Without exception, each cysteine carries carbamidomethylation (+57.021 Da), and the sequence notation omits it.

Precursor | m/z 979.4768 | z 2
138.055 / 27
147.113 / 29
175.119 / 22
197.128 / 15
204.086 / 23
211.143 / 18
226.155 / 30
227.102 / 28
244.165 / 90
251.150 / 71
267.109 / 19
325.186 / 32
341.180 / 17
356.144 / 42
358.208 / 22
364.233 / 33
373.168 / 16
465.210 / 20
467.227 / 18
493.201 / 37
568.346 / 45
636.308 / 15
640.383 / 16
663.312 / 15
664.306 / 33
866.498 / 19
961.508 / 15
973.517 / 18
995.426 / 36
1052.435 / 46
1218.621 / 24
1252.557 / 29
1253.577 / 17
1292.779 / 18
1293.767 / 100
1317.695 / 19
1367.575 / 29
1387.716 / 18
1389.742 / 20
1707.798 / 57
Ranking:
- LHLQVDSLGPPSESCYR | 90%
Modified residues: only the fixed ones
Monoisotopic mass: 1956.9364 Da
Precursor mass error: +1.4 ppm
Cleavages seen: 7 of 16
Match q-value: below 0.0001
Measured neutral mass: 1956.939 Da
Order not shown by the fragments: L1-H2, Q4-V5, S7-L8, P10-Y16
Matched peaks: 175.119 is y1, 251.150 is b2, 364.233 is b3, 373.168 is int. DSLG, 995.426 is y8, 1052.435 is y9, 1252.557 is y11, 1367.575 is y12, 1707.798 is y15

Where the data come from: Sample species: Schistosoma mansoni. Experimental condition: material: male posterior third (back end); time: adult, 45 days after mouse infection; sex: male. Cleavage enzyme: trypsin.